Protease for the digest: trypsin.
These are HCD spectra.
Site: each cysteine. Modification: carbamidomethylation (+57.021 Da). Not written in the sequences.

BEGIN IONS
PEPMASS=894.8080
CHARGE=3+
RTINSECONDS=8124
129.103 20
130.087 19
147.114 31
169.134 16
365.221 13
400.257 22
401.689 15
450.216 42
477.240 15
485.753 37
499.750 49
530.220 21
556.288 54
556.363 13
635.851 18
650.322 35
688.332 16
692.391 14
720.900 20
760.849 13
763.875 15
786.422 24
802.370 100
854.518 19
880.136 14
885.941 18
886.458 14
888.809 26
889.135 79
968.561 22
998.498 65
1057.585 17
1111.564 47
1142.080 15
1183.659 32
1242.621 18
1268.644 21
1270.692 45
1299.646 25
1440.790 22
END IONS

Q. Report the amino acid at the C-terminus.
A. Lysine, K.

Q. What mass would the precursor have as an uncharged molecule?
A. 2681.402 Da, calculated as (m/z − 1.00728) × 3.

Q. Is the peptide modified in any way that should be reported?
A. Yes, record acetylation on the N-terminus.

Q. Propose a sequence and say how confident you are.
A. [+42.0106]-STARTENPVIMGLSSQNGQLRGPVK - firm, 99%

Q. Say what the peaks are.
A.
147.114	y1 +K
400.257	y4 +GPV
556.363	y5 +R
854.518	y8 +GQL
968.561	y9 +N
1183.659	y11 +SQ
1270.692	y12 +S
635.851	y12++
692.391	y13++ +L
1440.790	y14 +G
720.900	y14++
786.422	y15++ +M
688.332	b6
802.370	b7 +N
401.689	b7++
450.216	b8++ +P
998.498	b9 +V
499.750	b9++
1111.564	b10 +I
556.288	b10++
1242.621	b11 +M
1299.646	b12 +G
650.322	b12++
1142.080	b21++
1268.644	b24++ +GPV
129.103	y1-H2O
130.087	y1-NH3
888.809	p-H2O+++
889.135	p-NH3+++

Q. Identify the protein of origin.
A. Probable ATP-dependent RNA helicase DDX6 (DDX6, P26196), residues 2 to 26.

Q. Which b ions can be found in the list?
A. b6, b7, b8, b9, b10, b11, b12, b21 and b24.

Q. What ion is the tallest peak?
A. The peak at m/z 802.370 is b7: the first 7 residues (STARTEN), charge 1+.